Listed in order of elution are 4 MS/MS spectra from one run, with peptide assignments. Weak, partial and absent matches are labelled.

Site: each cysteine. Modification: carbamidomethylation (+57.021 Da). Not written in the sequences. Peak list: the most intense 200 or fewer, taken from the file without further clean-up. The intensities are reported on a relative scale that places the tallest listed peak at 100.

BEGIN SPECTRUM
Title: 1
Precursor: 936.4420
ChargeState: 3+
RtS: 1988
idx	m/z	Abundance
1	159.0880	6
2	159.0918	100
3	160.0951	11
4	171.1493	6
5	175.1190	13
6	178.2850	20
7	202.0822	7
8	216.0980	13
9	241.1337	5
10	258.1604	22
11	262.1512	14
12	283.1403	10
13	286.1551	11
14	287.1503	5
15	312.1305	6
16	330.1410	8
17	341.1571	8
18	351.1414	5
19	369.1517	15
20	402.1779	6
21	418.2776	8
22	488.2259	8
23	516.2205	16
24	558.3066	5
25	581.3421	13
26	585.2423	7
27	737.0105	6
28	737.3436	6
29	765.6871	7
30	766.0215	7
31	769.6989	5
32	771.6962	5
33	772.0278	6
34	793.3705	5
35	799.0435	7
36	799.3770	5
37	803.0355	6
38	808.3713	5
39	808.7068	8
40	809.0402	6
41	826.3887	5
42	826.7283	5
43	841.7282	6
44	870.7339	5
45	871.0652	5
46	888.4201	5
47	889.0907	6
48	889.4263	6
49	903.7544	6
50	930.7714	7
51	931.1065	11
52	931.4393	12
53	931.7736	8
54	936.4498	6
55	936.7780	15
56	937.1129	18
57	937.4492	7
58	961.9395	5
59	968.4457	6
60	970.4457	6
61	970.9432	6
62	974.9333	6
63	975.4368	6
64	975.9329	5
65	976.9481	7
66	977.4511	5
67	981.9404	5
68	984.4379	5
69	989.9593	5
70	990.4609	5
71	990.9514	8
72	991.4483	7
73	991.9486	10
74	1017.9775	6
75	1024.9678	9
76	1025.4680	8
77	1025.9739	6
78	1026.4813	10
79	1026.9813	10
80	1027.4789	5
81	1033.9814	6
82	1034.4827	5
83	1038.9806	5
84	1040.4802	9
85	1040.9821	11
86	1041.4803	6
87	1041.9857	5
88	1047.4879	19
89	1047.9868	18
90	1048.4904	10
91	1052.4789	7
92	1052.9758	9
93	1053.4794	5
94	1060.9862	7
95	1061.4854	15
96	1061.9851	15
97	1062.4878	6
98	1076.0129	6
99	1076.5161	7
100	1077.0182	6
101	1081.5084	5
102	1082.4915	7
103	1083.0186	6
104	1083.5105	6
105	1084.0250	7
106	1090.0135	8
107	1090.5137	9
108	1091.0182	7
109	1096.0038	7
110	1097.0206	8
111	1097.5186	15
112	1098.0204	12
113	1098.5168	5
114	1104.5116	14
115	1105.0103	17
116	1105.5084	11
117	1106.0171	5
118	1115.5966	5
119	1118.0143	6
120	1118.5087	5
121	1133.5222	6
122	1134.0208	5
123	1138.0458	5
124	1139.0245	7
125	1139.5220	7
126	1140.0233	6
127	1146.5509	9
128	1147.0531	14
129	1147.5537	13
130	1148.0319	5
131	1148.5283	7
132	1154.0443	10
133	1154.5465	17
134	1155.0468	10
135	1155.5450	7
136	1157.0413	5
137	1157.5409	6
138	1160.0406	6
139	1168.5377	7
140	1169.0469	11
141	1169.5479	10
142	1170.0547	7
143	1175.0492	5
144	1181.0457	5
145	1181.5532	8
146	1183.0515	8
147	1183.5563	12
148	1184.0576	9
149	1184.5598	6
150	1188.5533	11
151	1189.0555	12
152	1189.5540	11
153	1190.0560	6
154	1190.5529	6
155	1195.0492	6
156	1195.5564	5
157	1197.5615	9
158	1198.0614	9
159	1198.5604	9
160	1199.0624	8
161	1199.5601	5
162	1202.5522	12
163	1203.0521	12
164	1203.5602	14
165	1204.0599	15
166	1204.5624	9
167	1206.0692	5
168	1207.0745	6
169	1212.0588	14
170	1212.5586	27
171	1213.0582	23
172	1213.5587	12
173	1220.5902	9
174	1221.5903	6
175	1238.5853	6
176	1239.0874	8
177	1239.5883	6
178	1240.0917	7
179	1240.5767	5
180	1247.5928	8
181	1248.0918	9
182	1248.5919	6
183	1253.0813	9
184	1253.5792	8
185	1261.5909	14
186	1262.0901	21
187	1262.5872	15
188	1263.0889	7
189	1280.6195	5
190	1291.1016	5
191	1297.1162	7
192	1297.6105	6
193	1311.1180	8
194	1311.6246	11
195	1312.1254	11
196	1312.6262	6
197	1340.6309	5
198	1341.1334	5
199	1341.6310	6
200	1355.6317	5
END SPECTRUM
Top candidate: not identified

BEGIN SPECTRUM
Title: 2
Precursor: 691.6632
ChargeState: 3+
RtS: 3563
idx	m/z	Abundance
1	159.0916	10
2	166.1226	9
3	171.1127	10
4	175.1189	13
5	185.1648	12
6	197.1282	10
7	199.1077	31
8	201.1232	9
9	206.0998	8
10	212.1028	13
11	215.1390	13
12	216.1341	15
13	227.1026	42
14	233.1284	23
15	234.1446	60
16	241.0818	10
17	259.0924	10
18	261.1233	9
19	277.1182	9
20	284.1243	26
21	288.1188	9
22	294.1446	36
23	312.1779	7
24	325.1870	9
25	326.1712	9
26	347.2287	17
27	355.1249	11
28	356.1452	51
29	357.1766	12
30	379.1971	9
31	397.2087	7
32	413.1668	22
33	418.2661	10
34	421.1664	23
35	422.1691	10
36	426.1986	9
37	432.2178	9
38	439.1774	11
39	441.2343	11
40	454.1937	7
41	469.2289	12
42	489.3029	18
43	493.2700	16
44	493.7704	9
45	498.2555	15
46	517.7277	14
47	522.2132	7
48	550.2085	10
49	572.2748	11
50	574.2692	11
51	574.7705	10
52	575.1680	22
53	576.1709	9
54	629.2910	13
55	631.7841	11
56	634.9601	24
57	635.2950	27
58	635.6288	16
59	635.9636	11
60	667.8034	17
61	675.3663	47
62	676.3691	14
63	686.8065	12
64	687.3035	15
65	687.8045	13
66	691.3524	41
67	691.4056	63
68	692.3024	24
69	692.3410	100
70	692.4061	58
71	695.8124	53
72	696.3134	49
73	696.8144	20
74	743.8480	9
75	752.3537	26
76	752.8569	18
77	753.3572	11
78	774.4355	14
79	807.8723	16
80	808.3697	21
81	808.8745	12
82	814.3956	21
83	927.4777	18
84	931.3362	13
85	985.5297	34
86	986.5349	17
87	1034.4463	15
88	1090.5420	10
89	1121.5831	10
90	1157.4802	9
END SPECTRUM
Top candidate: none found

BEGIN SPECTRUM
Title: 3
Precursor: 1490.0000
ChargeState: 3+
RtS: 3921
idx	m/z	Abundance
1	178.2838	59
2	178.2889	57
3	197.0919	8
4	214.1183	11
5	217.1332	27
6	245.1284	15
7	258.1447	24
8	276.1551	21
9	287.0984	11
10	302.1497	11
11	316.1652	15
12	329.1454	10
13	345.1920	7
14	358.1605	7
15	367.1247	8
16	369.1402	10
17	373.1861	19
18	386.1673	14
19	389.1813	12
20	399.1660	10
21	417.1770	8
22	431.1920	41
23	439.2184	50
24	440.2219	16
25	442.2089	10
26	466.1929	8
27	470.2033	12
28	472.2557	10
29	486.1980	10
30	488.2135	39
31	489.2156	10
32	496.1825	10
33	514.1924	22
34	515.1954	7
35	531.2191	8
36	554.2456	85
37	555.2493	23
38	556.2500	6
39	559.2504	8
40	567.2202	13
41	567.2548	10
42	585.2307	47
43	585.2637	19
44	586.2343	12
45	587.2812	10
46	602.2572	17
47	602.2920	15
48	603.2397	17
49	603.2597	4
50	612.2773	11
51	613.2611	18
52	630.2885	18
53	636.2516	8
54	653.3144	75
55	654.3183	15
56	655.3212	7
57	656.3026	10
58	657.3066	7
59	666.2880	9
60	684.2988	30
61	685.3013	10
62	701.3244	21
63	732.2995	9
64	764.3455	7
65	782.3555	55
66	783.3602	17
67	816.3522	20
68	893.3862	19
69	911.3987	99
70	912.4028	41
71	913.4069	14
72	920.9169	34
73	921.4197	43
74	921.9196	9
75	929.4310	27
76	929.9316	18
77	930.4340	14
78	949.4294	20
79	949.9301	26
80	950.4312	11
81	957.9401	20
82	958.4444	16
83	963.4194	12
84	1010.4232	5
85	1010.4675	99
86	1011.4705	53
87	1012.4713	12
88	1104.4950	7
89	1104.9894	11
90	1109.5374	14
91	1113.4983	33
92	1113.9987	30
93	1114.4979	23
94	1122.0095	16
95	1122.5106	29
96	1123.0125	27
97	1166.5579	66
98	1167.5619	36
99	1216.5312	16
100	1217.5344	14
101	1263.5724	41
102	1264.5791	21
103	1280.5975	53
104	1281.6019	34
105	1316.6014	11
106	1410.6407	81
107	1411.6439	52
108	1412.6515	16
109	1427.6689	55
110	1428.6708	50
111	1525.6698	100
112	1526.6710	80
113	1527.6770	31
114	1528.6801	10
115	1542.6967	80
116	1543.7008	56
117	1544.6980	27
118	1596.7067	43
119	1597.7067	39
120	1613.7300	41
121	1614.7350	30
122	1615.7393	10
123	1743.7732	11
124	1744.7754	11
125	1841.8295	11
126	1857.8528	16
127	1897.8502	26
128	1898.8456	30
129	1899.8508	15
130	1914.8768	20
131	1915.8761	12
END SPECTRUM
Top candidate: unidentified

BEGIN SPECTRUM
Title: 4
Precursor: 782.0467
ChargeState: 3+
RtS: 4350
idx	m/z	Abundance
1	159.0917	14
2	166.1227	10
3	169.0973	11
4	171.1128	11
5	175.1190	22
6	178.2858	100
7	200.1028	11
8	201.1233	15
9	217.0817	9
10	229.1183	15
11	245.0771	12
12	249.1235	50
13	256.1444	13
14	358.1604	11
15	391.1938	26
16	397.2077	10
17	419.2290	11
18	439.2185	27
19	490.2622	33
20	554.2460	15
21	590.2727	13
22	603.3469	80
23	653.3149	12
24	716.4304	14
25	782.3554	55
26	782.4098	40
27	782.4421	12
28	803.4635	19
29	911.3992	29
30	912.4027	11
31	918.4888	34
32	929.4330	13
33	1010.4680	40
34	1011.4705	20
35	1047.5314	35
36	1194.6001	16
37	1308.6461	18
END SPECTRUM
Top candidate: no confident match

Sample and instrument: organism=Escherichia coli. Experimental condition: run type: fraction series; strain: K12; material: affinity pull-down eluate from cell lysate; genotype: SPA-tagged nusG; treatment: anti-FLAG pull-down, bait NusG; extract: sulfo-SDA crosslinked tryptic peptides, peptide size exclusion fraction; fraction: SEC fraction 08. Protease for the digest: trypsin. Analysis was carried out on Orbitrap Fusion Lumos.